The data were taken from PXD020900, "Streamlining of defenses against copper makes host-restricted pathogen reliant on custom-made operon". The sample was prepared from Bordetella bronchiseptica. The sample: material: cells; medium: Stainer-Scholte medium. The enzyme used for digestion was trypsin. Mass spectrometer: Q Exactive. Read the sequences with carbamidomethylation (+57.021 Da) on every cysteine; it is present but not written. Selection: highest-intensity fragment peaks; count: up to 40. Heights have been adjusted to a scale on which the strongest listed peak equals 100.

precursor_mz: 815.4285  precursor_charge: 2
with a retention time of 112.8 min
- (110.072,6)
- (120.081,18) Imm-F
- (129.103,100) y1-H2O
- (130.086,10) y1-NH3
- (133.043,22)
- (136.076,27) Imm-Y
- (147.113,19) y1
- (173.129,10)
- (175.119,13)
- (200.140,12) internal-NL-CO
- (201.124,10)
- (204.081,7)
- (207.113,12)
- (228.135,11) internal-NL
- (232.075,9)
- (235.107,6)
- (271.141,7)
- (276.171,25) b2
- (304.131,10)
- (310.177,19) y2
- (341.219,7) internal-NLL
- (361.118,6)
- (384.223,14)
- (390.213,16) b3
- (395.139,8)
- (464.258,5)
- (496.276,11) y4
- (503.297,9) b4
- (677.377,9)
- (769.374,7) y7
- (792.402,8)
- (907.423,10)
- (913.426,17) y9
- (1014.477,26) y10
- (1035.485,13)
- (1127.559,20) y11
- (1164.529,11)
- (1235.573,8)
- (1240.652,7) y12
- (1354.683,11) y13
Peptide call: FKNLLTGSGSESVYK, probability 0.99
Modified residues: none; Monoisotopic mass: 1628.8410 Da; Precursor error: +0.9 ppm; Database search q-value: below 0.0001; Protein: Elongation factor P (efp, Q7WLA9); Taxon: Bordetella bronchiseptica; Observed mass: 1628.842 Da